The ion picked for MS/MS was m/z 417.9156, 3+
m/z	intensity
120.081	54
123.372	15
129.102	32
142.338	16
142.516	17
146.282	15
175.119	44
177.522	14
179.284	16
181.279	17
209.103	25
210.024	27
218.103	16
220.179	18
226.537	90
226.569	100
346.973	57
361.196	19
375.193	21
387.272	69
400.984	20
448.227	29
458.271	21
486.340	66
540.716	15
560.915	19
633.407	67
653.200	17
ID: HAKPGQFVIVR
Chance of being right: 0.99
Runners-up: nothing close
PTMs: none; Molecular formula: C58H94N18O13; Calculated mass: 1250.7248 Da; Precursor mass error: +0.2 ppm; Matched intensity: 39%; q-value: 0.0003; Observed mass: 1250.725 Da
Annotated peaks:
  175.119 y1
  387.272 y3
  486.340 y4
  633.407 y5
  458.271 y8++
  209.103 b2
  375.193 b7-NH3++
  120.081 imm(F)

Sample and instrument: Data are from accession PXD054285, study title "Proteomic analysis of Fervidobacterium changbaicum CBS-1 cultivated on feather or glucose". The sample was sourced from Fervidobacterium changbaicum. Sample conditions: strain: CBS-1; genome: CP026721. Protein cleavage by trypsin. The data come from Orbitrap Exploris 480.